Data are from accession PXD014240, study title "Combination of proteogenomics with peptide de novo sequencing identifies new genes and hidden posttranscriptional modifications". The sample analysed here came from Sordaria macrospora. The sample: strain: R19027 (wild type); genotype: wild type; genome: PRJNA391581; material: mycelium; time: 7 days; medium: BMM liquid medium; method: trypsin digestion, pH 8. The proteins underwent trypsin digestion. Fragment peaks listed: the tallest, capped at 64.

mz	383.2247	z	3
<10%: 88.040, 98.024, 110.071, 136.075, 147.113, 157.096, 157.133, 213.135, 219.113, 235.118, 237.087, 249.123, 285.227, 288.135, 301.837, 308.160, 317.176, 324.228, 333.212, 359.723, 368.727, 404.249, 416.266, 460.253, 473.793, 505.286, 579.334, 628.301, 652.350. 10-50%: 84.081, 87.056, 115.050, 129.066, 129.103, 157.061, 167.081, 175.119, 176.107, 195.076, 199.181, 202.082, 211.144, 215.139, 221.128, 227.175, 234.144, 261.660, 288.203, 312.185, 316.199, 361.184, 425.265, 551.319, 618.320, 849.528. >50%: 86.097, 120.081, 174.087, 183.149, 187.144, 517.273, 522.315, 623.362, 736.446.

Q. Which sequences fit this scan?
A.
1) NSPLLTPHIR 0.99

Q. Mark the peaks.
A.
m/z 522.32: y4
m/z 736.45: y6
m/z 187.14: internal LT-CO
m/z 623.36: y5
m/z 183.15: internal PL-CO
m/z 86.10: imm(L/I)
m/z 174.09: a2
m/z 211.14: internal PL
m/z 425.27: y3
m/z 261.66: y4++
m/z 175.12: y1
m/z 202.08: b2
m/z 215.14: internal LT
m/z 849.53: y7
m/z 87.06: a1
m/z 316.20: y8+++
m/z 199.18: internal LL-CO
m/z 312.19: y5++
m/z 227.18: internal LL
m/z 288.20: y2
m/z 324.23: internal PLL
m/z 213.14: y3++
m/z 416.27: y7-H2O++
m/z 473.79: y8++
m/z 110.07: imm(H)
m/z 505.29: y4-NH3
m/z 235.12: internal PH
m/z 368.73: y6++
m/z 359.72: y6-H2O++